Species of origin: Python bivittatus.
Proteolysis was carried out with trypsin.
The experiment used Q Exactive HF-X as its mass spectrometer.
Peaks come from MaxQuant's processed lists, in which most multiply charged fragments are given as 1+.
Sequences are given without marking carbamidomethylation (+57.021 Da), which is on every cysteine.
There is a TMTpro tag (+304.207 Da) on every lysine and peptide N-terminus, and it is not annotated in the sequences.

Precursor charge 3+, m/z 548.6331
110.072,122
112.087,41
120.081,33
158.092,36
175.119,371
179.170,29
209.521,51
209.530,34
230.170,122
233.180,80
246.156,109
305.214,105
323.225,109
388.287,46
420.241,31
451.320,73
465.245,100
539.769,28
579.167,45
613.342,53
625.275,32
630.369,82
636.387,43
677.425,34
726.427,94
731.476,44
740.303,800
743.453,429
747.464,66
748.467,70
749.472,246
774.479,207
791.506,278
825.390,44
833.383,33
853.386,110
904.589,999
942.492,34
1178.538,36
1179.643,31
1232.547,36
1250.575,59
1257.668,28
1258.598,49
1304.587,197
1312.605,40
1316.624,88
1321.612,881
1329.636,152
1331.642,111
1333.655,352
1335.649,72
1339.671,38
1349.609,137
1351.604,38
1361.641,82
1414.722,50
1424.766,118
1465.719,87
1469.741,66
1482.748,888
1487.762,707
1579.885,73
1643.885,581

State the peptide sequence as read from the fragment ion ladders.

Precursor neutral mass is 1642.877 Da (m/z 548.6331, charge state 3+).

y ladder from the C-terminus, baseline water + proton = 19.018:
y1 175.119: +156.101 = R
y? 791.506: +616.387 = a gap (residues unknown)
y? 904.589: +113.083 = L/I
y? 1179.643: +275.054 = possibly C(+57.02) + D (order not shown)
Spacing between the final y ion and MH+: 464.24 = C(+57.02) with the terminal +304.21

b ladder, starting at 1.007 for a proton, read from the N-terminus:
b1 465.245: +464.238 = C(+57.02) with the terminal +304.21
b2 625.275: +160.030 = C(+57.02)
b3 740.303: +115.028 = D
b4 853.386: +113.083 = L/I

Result: CCDL{616.387}R, incomplete where a mass is shown. I and L are not distinguished.

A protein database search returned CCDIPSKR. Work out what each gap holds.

PSK(+304.21) weighs 616.387, for the gap of 616.387.
The whole peptide comes to 1642.878 Da, against 1642.877 measured.

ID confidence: very strong
Marked peaks: [(904.59, "y5"), (740.30, "b3"), (1643.89, "precursor"), (175.12, "y1"), (791.51, "y4"), (774.48, "y4-17"), (853.39, "b4"), (305.21, "intact tag"), (465.25, "b1"), (825.39, "a4"), (112.09, "immonium R-17"), (158.09, "y1-17"), (677.43, "y3-17"), (625.28, "b2"), (1179.64, "y7")]